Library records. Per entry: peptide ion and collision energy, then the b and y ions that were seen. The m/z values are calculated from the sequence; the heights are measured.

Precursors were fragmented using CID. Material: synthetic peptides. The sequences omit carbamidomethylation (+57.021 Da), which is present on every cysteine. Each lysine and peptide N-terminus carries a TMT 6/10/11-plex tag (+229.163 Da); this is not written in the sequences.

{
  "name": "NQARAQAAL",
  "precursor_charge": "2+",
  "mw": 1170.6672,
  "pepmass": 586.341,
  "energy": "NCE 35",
  "MZ": [203.139, 344.213, 350.709, 385.727, 402.235, 449.756, 472.272, 473.272, 485.275, 520.794, 543.309, 629.373, 699.410, 700.410, 770.447, 828.469, 898.506, 969.543, 1040.580],
  "abundance": [3, 13, 25, 12, 2, 48, 29, 9, 51, 100, 25, 6, 6, 19, 3, 21, 6, 4, 3],
  "assignment": ["y2", "b1", "y7++", "b5++", "y4", "b6++", "b2", "y5", "b7++", "b8++", "b3", "y6", "b4", "y7", "b5", "y8", "b6", "b7", "b8"]
}

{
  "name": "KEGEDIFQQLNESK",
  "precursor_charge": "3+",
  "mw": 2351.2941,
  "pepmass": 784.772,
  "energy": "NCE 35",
  "MZ": [358.739, 376.276, 387.250, 451.771, 463.308, 474.272, 509.284, 565.827, 587.428, 592.350, 611.835, 639.361, 703.390, 706.393, 716.471, 767.419, 773.492, 819.477, 823.961, 880.983, 902.535, 945.504, 947.536, 989.020, 1017.562, 1075.594, 1130.646, 1222.663, 1277.714, 1335.747, 1405.773, 1636.838],
  "abundance": [8, 13, 2, 5, 41, 2, 100, 25, 4, 23, 3, 34, 83, 72, 3, 89, 7, 41, 96, 44, 4, 59, 21, 21, 7, 13, 9, 8, 15, 12, 7, 2],
  "assignment": ["b2++", "y1", "b3++", "b4++", "y2", "y6++", "b5++", "b6++", "b1", "y3", "y8++", "b7++", "b8++", "y4", "b2", "b9++", "b3", "y5", "b10++", "b11++", "b4", "b12++", "y6", "b13++", "b5", "y7", "b6", "y8", "b7", "y9", "b8", "y12"]
}

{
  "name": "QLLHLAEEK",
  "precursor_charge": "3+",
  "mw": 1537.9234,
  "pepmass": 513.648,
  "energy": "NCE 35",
  "MZ": [317.684, 358.229, 361.232, 376.276, 409.745, 417.774, 453.292, 471.313, 478.274, 505.318, 517.813, 582.335, 584.397, 591.358, 634.361, 705.398, 721.456, 818.482, 834.540],
  "abundance": [1, 2, 100, 20, 4, 56, 53, 6, 8, 28, 2, 19, 41, 2, 47, 69, 23, 17, 1],
  "assignment": ["y3++", "b1", "b4++", "y1", "y5++", "b5++", "b6++", "b2", "y6++", "y2", "b7++", "b8++", "b3", "y8++", "y3", "y4", "b4", "y5", "b5"]
}